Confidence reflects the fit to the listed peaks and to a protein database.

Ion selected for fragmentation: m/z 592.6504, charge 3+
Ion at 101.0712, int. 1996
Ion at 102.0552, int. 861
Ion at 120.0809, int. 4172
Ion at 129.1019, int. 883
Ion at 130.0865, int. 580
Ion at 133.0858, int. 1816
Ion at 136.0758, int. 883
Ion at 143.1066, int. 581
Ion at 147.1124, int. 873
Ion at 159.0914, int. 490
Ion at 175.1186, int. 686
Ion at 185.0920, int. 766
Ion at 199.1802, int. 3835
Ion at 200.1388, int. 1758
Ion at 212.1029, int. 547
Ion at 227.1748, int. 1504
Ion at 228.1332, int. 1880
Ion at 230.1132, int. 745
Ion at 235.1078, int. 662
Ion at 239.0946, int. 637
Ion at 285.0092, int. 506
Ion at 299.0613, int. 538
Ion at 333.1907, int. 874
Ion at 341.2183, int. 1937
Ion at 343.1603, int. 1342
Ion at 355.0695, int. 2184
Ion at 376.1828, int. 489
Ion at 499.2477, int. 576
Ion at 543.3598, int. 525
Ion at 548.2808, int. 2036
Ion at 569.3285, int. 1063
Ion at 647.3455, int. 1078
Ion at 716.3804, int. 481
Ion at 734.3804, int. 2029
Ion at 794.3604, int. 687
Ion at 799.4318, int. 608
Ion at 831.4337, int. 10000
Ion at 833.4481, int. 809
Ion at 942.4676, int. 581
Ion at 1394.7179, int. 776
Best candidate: LINIDFTQPSVSQWK (secure, 99%)
Mods: none; Elemental formula: C82H126N20O24; Intensity explained: 77%; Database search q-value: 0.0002; From protein: Prolyl endopeptidase isoform X1 (prep, A0AC58I311)
Fragment annotation: 101.0712 = imm(Q) | 120.0809 = imm(F) | 129.1019 = y_1-18 | 130.0865 = y_1-17 | 147.1124 = y_1 | 159.0914 = imm(W) | 185.0920 = int PS | 199.1802 = a_2 | 200.1388 = int IN-28 | 212.1029 = int TQ-18 | 227.1748 = b_2 | 228.1332 = int IN | 230.1132 = int TQ | 333.1907 = y_2 | 341.2183 = b_3 | 343.1603 = int NID | 376.1828 = int IDF | 499.2477 = int PSVSQ | 548.2808 = y_4 | 569.3285 = b_5 | 647.3455 = y_5 | 734.3804 = y_6 | 799.4318 = b_7-18 | 831.4337 = y_7 | 942.4676 = y_8-17

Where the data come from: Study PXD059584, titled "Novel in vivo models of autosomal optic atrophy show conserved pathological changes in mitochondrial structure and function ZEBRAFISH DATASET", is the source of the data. Source organism: Danio rerio. Experimental condition: material: larval heads. Enzyme used for proteolysis: trypsin. For these measurements the instrument was Q Exactive. Fragment m/z values are singly charged equivalents where a charge could be assigned, and as recorded otherwise.